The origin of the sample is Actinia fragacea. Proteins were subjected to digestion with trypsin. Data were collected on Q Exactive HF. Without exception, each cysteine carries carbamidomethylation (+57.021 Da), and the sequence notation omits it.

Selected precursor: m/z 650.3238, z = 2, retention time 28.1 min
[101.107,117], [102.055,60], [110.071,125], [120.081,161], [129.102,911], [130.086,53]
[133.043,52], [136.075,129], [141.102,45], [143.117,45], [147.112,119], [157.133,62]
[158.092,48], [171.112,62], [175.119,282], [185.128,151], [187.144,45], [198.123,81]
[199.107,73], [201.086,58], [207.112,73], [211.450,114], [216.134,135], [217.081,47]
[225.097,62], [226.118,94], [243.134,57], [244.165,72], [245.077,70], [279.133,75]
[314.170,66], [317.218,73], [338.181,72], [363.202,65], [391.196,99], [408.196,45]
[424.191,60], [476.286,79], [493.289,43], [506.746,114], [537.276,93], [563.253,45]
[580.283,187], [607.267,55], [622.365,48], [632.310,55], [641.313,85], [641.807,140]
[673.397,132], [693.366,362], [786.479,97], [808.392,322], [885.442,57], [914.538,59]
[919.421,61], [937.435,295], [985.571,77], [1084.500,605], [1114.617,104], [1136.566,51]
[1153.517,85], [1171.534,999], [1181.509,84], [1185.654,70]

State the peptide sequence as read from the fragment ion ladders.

For the precursor at m/z 650.3238 in charge state 2+, the neutral mass is 1298.633 Da.

y fragments, read from the C-terminus, starting with one water and one proton (19.018):
y1 175.119: +156.101 = R
y2 338.181: +163.062 = Y
y4 580.283: +242.102 = a gap that fits N + Q (order open)
y5 693.366: +113.083 = L/I
y6 808.392: +115.026 = D
y7 937.435: +129.043 = E
y8 1084.500: +147.065 = F
y9 1171.534: +87.034 = S
Between the last y ion and the whole peptide (MH+): 128.11 = K

Take a proton (1.007) as the start and read the b series from the N-terminus:
b2 216.134: +215.127 = a gap that fits K + S (order open)
b3 363.202: +147.068 = F
b5 607.267: +244.065 = a gap that fits D + E (order open)

Result: KSFEDL<242.102>YR, incomplete where a mass is shown. Each L may be isoleucine.

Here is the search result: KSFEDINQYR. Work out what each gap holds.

242.102 Da is NQ, whose residues add up to 242.102.
Calculated mass 1298.626 Da; observed 1298.633 Da.

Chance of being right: 90%
Ions assigned: [(175.119, "y1"), (338.181, "y2"), (580.283, "y4"), (693.366, "y5"), (808.392, "y6"), (937.435, "y7"), (1084.500, "y8"), (1171.534, "y9"), (216.134, "b2"), (363.202, "b3"), (607.267, "b5"), (158.092, "y1-NH3"), (563.253, "y4-NH3"), (919.421, "y7-H2O"), (1153.517, "y9-H2O"), (198.123, "b2-H2O"), (199.107, "b2-NH3"), (101.107, "a1"), (641.313, "prec-H2O 2+"), (641.807, "prec-NH3 2+"), (217.081, "internal-ED-CO"), (245.077, "internal-ED"), (102.055, "Imm-E"), (120.081, "Imm-F"), (136.075, "Imm-Y")]